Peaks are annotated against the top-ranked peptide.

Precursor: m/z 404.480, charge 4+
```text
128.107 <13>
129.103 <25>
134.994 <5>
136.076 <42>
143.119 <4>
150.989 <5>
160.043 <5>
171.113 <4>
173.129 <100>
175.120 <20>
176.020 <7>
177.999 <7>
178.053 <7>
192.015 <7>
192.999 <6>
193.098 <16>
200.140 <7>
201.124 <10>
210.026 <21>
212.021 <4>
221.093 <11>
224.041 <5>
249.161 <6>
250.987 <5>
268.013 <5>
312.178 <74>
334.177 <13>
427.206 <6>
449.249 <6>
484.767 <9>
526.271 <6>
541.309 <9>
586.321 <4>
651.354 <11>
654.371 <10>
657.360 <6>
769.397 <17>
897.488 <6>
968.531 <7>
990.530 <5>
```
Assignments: 175.120 -> y1 | 312.178 -> y2 | 427.206 -> y3 | 526.271 -> y4 | 654.371 -> y5 | 769.397 -> y6 | 897.488 -> y7 | 449.249 -> y7^2+ | 968.531 -> y8 | 484.767 -> y8^2+ | 541.309 -> y9^2+ | 651.354 -> y11^2+ | 201.124 -> b2 | 173.129 -> a2 | 143.119 -> internal LG-CO | 171.113 -> internal LG | 193.098 -> internal GY-CO | 200.140 -> internal AK | 221.093 -> internal GY | 334.177 -> internal LGY | 136.076 -> Y immonium
Candidate: SILGYLAKDKVDHR (confidence 0.99)
Elemental formula: C72H119N21O21 | Calculated monoisotopic mass: 1613.8889 Da | Intensity explained: 73% | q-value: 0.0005

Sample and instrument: The sample was digested using trypsin. Fragment spectra were generated by HCD and measured on Q Exactive HF.